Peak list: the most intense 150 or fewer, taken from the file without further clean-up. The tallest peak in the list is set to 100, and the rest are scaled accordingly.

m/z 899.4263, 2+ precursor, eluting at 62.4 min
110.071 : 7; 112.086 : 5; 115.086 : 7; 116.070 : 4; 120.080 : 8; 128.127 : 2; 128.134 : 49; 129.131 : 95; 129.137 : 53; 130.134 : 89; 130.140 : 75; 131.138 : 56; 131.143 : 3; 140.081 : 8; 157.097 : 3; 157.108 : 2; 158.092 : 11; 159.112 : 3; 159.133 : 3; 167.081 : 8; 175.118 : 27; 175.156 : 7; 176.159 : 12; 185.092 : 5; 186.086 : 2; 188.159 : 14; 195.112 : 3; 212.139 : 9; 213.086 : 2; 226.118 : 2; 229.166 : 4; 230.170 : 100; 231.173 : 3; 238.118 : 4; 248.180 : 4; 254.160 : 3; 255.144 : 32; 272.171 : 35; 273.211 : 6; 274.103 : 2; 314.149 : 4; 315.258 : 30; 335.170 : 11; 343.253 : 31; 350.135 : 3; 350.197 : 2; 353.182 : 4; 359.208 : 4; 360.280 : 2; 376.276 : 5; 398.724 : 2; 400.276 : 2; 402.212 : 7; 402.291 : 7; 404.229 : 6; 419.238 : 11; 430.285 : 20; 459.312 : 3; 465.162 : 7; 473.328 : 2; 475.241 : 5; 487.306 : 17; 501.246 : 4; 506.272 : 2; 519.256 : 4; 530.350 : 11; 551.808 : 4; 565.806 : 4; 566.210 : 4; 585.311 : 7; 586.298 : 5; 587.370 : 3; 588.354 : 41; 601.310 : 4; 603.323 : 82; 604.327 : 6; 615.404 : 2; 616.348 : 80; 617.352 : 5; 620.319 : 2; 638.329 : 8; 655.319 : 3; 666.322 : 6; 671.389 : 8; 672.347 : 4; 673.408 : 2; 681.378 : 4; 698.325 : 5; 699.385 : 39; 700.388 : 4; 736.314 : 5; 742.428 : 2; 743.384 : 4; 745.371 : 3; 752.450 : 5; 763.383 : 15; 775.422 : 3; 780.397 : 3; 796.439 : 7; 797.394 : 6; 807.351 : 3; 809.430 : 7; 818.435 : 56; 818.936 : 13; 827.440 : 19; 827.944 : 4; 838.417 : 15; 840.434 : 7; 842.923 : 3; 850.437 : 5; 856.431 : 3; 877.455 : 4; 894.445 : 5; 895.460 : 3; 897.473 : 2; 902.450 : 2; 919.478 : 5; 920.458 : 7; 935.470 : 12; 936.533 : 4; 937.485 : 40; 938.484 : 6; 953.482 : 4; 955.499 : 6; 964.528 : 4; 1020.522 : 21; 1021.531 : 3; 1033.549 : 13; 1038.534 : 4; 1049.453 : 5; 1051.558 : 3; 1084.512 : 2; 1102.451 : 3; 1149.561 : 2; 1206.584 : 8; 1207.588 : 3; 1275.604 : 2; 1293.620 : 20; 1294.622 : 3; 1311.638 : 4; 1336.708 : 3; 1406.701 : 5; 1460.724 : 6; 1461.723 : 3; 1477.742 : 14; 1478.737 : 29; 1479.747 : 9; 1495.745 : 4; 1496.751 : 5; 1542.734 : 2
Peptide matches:
#1 (tmt)-LSGEM(ox)PPAS(ph)PSFPR: 99%
Mods: a TMT 6/10/11-plex tag on the N-terminus, oxidation on M5 and phosphorylation on S9; Molecular formula: C73[13C]4H122N18[15N]O26PS; Monoisotopic mass: 1796.8371 Da; Precursor error: +0.5 ppm; Share of listed intensity explained: 66%; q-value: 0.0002; Measured neutral mass: 1796.838 Da; Stretches of unproven order: P6-S9
Fragment ions:
ion	m/z
intact tag	230.17
reporter ion	129.13
reporter ion	130.13
y5	603.32
b4	616.35
reporter ion	130.14
reporter ion	131.14
reporter ion	129.14
reporter ion	128.13
a4	588.35
y9-H3PO4	937.49
b5-CH4SO	699.39
y2	272.17
y2-NH3	255.14
b1	343.25
a1	315.26
y1	175.12
b2	430.29
b3	487.31
b5	763.38
y1-NH3	158.09
y3	419.24
internal PS-H2O	167.08
Imm-F	120.08
y8-H3PO4	840.43
a2	402.29
y5-H2O	585.31
b6-CH4SO	796.44
y3-NH3	402.21
y5 isotope	604.33
y9-H3PO4 isotope	938.48
Imm-R-NH3	112.09
y5-NH3	586.30
b4 isotope	617.35
internal PS	185.09
parent-H3PO4 2+	850.44
y7-H3PO4	743.38
y6-H3PO4	672.35
b8-CH4SO	964.53
b5-CH4SO isotope	700.39
y2-H2O	254.16
internal PS-CO	157.10
a3	459.31
b5-H2O	745.37
reporter ion	131.14
intact tag isotope	231.17
internal PP	195.11
y4	506.27
y10-H3PO4	1084.51
internal SGE	274.10
reporter ion	128.13
y1-H2O	157.11

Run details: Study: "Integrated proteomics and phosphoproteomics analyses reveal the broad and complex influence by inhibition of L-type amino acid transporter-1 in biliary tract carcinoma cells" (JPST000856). Sample source (organism): Homo sapiens. Sample details: strain: KKU-100; material: biliary tract cancer cells; extract: IMAC phosphopeptide enrichment. Peptides were generated by digestion with trypsin. Mass spectrometer: Q Exactive.